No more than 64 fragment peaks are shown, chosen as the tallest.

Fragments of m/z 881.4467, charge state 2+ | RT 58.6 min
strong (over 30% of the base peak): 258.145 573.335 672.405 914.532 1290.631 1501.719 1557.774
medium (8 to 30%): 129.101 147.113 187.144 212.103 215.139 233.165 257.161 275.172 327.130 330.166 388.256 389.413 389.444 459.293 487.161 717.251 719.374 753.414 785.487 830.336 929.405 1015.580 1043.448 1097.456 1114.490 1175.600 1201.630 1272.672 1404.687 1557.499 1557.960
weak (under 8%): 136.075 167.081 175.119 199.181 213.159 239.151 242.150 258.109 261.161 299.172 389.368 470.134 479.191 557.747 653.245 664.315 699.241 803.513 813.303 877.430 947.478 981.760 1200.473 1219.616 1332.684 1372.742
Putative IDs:
1. LFPNDC[Carbamidomethyl]TEIVNAIQK [secure, 99%]
Mods: carbamidomethylation on C6 | Molecular formula: C77H124N20O25S | Monoisotopic mass: 1760.8767 Da | Error: +1.2 ppm | Share of listed intensity explained: 52% | Bonds covered: 13 of 14 | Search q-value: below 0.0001 | Precursor neutral mass: 1760.879 Da
Annotation: {"129.101": "y1-H2O", "147.113": "y1", "212.103": "internal PN", "213.159": "internal IV", "233.165": "a2", "242.150": "internal IQ", "257.161": "y2-H2O", "258.145": "y2-NH3", "261.161": "b2", "275.172": "y2", "299.172": "internal NAI", "327.130": "internal PND", "388.256": "y3", "459.293": "y4", "487.161": "internal PNDC[Carbamidomethyl]", "573.335": "y5", "672.405": "y6", "717.251": "internal PNDC[Carbamidomethyl]TE", "785.487": "y7", "914.532": "y8", "1015.580": "y9", "1175.600": "y10", "1290.631": "y11", "1404.687": "y12"}

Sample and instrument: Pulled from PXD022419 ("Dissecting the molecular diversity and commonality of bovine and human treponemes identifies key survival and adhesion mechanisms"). Experimental condition: organism: Treponema phagedenis; material: cell pellet. Proteins were proteolysed with trypsin. Data acquired on Q Exactive.